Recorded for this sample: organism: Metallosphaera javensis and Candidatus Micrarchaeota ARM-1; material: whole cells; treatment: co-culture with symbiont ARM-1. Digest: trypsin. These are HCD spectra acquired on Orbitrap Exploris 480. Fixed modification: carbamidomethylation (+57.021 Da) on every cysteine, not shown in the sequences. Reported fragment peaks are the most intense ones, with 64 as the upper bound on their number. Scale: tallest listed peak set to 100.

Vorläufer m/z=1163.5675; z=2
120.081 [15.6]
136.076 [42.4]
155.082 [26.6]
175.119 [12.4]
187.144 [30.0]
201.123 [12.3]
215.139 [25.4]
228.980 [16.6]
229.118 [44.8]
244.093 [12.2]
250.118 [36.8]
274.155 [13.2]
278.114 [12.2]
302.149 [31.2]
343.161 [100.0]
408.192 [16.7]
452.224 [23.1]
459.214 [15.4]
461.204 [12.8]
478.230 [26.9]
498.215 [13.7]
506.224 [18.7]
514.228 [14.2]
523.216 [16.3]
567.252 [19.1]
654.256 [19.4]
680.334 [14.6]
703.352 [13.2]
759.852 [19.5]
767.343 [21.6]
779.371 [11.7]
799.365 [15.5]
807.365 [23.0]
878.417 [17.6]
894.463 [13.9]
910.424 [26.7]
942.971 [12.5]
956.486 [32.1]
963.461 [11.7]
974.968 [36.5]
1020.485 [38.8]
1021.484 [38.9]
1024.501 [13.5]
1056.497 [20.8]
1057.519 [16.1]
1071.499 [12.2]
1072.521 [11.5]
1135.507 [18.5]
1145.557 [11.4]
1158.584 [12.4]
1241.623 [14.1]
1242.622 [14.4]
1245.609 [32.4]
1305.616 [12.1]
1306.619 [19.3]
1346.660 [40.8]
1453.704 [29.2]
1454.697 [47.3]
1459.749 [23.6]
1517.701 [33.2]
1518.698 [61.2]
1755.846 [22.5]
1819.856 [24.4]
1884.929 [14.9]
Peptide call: TIYPTGSM(ox)LTSTYTLLDYNR
Estimated probability: 0.99
PTMs: oxidation on M8
Chemical formula: C103H160N24O35S
Calculated mass: 2325.1199 Da
Mass error: +0.3 ppm
Matched intensity: 35%
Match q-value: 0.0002
Assigned peaks: 136.076 imm. Y | 175.119 y1 | 187.144 a2 | 215.139 b2 | 343.161 internal PTGS | 452.224 y3 | 506.224 internal LDYN | 567.252 y4 | 680.334 y5 | 894.463 y7 | 942.971 y17-CH4SO(2+) | 974.968 y17(2+) | 1024.501 y18-CH4SO(2+) | 1056.497 y18(2+) | 1057.519 y8 | 1158.584 y9 | 1245.609 y10 | 1346.660 y11 | 1459.749 y12 | 1884.929 y17-CH4SO